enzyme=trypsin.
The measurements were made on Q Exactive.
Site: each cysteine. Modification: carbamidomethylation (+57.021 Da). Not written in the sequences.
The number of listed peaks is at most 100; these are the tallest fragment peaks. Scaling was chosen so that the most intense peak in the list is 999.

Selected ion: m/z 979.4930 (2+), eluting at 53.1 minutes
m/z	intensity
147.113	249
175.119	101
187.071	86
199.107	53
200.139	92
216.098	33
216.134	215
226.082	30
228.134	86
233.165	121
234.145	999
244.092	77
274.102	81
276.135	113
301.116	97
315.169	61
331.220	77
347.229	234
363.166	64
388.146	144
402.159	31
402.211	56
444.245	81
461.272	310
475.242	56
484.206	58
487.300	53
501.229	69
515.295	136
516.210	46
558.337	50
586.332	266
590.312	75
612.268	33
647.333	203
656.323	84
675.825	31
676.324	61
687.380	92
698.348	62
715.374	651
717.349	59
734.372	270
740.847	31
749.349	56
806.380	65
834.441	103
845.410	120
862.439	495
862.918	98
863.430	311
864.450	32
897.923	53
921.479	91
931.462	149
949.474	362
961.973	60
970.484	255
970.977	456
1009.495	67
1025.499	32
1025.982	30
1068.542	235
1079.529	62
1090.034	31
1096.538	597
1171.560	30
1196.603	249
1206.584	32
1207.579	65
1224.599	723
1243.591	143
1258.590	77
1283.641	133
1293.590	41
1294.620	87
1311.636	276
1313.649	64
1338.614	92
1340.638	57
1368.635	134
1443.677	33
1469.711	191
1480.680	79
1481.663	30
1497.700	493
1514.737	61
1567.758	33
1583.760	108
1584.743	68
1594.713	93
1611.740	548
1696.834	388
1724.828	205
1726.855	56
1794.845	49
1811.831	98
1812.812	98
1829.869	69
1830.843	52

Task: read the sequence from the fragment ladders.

In neutral form, the 2+ precursor at m/z 979.4930 has a mass of 1956.971 Da.

Here is the y series, read from the C-terminus and starting from water plus a proton (19.018):
y1 147.113: +128.095 = K
y2 234.145: +87.032 = S
y3 347.229: +113.084 = L/I
y4 461.272: +114.043 = N
y5 590.312: +129.040 = E
y6 647.333: +57.021 = G
y7 734.372: +87.039 = S
y9 1009.495: +275.123 = a gap that could be F + Q, or K + M(+15.99)
y11 1243.591: +234.096 = a gap that could be A + Y, or F + S, or H + P
y13 1443.677: +200.086 = a gap that could be A + E
What is left from the last y ion to MH+: 514.30 = an unresolved gap

b series, read from the N-terminus, starting from a proton (1.007):
b? 402.211: +401.204 = an unresolved gap
b? 515.295: +113.084 = L/I
b? 586.332: +71.037 = A
b? 715.374: +129.042 = E
b? 862.439: +147.065 = F
b? 949.474: +87.035 = S
b? 1096.538: +147.064 = F
b? 1224.599: +128.061 = Q
b? 1311.636: +87.037 = S
b? 1497.700: +186.064 = a gap that could be W, or A + D, or E + G
b? 1611.740: +114.040 = N
b? 1724.828: +113.088 = L/I
Going from the last b ion to the whole peptide (MH+ minus water): 215.14 = a gap that could be K + S

Together the steps give <401.204>LAEFSFQSGENLSK, with each open stretch written as its mass. Read L as L or I.

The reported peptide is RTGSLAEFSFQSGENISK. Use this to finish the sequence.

- RTGS: calculated 401.202, observed 401.204
The peptide's calculated mass is 1956.954 Da.

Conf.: 90%
Peak identities: 147.11 y1, 187.07 GE internal, 200.14 NI-28 internal, 216.10 QS internal, 216.13 y2-18, 226.08 EN-18 internal, 228.13 NI internal, 234.15 y2, 244.09 EN internal, 274.10 SGE internal, 276.14 FQ internal, 301.12 GEN internal, 315.17 NIS internal, 347.23 y3, 363.17 SFQ internal, 388.15 SGEN internal, 402.16 QSGE internal, 402.21 b4, 444.25 y4-17, 461.27 y4, 475.24 b9^2+, 487.30 a5, 515.30 b5, 558.34 a6, 586.33 b6, 590.31 y5, 647.33 y6, 656.32 b12^2+, 675.83 b13-18^2+, 676.32 b13-17^2+, 687.38 a7, 698.35 b7-17, 715.37 b7, 717.35 y7-17, 734.37 y7, 740.85 b14-17^2+, 749.35 b14^2+, 806.38 b15^2+, 845.41 b8-17, 862.44 b8, 862.92 b16^2+, 897.92 b17-17^2+, 921.48 a9, 931.46 b9-18, 949.47 b9, 970.48 precursor-18^2+, 970.98 precursor-17^2+, 1009.50 y9, 1068.54 a10, 1079.53 b10-17, 1096.54 b10, 1196.60 a11, 1206.58 b11-18, 1207.58 b11-17, 1224.60 b11, 1243.59 y11, 1283.64 a12, 1294.62 b12-17, 1311.64 b12, 1443.68 y13, 1469.71 a14, 1480.68 b14-17, 1497.70 b14, 1594.71 b15-17, 1611.74 b15, 1696.83 a16, 1724.83 b16, 1794.85 b17-17